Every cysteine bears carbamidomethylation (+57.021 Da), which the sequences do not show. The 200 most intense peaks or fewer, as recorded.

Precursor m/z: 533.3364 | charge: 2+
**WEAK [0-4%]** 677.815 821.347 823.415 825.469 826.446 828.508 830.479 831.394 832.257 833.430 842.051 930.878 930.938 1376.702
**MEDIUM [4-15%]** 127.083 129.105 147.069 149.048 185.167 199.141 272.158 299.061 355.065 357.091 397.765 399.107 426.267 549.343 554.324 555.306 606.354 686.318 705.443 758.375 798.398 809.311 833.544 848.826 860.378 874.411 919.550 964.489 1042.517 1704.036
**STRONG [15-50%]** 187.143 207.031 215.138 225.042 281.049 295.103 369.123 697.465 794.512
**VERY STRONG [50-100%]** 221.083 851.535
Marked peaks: y6 = 697.47, y7 = 794.51, y7++ = 397.77, y8 = 851.54, y8++ = 426.27, b2 = 215.14, b3 = 272.16, b9 = 919.55, a2 = 187.14
Candidate: TLGPPIQIVK (strong)
Calculated monoisotopic mass: 1064.6594 Da | Error: -1.1 ppm | Bond coverage: 4 of 9 | Precursor neutral mass: 1064.658 Da | Stretches of unproven order: T1-L2, P5-V9

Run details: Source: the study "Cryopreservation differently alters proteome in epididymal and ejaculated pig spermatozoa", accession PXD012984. The sample originates from Sus scrofa domesticus. Conditions of this sample: material: spermatozoa. Protease for the digest: trypsin. Instrument = TripleTOF 5600.